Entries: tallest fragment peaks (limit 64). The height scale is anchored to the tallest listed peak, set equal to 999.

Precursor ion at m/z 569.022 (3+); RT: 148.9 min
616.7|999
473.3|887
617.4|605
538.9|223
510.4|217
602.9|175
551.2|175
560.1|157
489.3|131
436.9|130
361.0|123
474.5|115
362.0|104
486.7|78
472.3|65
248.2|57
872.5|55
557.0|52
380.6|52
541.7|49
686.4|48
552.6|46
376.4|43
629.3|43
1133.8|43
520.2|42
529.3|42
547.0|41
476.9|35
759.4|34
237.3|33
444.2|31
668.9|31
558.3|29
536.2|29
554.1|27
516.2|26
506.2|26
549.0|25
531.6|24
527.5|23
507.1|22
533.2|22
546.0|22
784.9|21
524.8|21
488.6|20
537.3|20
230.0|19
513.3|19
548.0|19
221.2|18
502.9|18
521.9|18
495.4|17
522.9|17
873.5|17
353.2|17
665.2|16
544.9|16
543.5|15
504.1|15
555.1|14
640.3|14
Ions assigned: 376.4 [y1]; 473.3 [y2]; 237.3 [y2 2+]; 629.3 [y4]; 686.4 [y5]; 759.4 [b5]; 872.5 [b6]; 436.9 [b6 2+]; 510.4 [b7 2+]; 538.9 [b8 2+]; 1133.8 [b9]; 616.7 [b10 2+]; 474.5 [y2 M+1]; 873.5 [b6 M+1]
Proposed peptides:
#1 (tmt)-GVLLM(ox)LFGGVPK(tmt)	almost certain
Mods: a TMT 6/10/11-plex tag on the N-terminus, oxidation on M5 and a TMT 6/10/11-plex tag on K12; Molecular formula: C75[13C]8H139N15[15N]2O18S; Theoretical neutral mass: 1704.0414 Da; Matched intensity: 52%; Backbone bonds with an ion: 7 of 11; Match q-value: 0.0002; Taxon: Homo sapiens; Observed mass: 1704.044 Da; Stretches of unproven order: G1-M5

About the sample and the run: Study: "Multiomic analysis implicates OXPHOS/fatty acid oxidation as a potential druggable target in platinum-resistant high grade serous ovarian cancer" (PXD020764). In terms of species, the sample is from Homo sapiens. Enzyme used for proteolysis: trypsin. Run on Orbitrap Fusion, fragmented with CID. Expect fragment mass errors of up to 0.5 m/z.